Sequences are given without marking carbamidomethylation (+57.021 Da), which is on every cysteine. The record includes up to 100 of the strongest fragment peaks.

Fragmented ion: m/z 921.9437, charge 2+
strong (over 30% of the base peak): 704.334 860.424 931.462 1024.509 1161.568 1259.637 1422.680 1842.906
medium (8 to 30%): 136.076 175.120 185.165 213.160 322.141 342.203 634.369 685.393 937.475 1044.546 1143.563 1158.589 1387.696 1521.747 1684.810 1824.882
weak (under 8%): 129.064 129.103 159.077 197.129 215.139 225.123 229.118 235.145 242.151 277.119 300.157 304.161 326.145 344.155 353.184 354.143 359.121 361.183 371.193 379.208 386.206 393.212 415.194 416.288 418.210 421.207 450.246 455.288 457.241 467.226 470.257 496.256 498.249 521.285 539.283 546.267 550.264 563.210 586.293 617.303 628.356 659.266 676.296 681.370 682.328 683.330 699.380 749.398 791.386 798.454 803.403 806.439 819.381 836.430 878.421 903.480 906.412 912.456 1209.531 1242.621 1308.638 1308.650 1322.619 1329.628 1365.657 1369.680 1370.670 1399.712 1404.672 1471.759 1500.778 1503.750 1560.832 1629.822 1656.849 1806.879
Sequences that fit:
#1 SAYVGGFHSTSDLAAGFR (99%)
Modifications: none
Calculated mass: 1841.8697 Da
Precursor mass error: +1.7 ppm
Backbone bonds with an ion: 16 of 17
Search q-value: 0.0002
Organism: Streptomyces rimosus
Measured neutral mass: 1841.873 Da
Stretches of unproven order: G16-F17
Peak labels: 136.076 is immonium Y, 159.077 is b2+, 175.120 is y1+, 300.157 is internal-DLA, 322.141 is b3+, 326.145 is internal-HST, 371.193 is internal-DLAA, 379.208 is y3+, 393.212 is a4+, 421.207 is b4+, 450.246 is y4+, 521.285 is y5+, 634.369 is y6+, 682.328 is b7+, 683.330 is y13++, 749.398 is y7+, 791.386 is a8+, 819.381 is b8+, 836.430 is y8+, 878.421 is y17++, 906.412 is b9+, 937.475 is y9+, 1024.509 is y10+, 1143.563 is y11-H2O+, 1161.568 is y11+, 1209.531 is b12+, 1308.638 is y12+, 1365.657 is y13+, 1404.672 is y14-H2O+, 1422.680 is y14+, 1503.750 is y15-H2O+, 1521.747 is y15+, 1684.810 is y16+

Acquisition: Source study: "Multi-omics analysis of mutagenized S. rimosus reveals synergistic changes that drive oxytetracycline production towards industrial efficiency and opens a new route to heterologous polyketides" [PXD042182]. The sample under study is from Streptomyces rimosus subsp. rimosus. Conditions of this sample: material: cells. Digested with trypsin. Measured on Q Exactive HF. Processing: isotope clusters collapsed and converted to charge 1; other peaks left as measured.